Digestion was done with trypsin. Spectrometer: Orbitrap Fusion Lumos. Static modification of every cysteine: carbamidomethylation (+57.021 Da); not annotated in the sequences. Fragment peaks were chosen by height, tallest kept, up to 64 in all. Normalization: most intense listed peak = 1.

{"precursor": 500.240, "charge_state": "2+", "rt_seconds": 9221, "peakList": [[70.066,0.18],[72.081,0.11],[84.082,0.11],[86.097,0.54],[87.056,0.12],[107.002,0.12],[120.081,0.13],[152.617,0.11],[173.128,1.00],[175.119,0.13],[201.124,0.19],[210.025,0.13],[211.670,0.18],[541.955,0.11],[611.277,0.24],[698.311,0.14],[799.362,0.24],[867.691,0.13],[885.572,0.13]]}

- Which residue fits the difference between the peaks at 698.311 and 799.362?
  Gap 101.051: threonine (T), residue mass 101.048.

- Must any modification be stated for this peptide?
  None to report.

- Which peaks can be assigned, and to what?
  y1 +R	175.12
y5	611.28
y6 +S	698.31
y7 +T	799.36
b2 +SL	201.12
a2	173.13
immonium L/I	86.10
immonium F	120.08

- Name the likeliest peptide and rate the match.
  {"SLTSSFSDR": "99%"}

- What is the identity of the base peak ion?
  You are looking at a2 at m/z 173.128, which corresponds to the first 2 residues (SL), charge 1+, minus CO.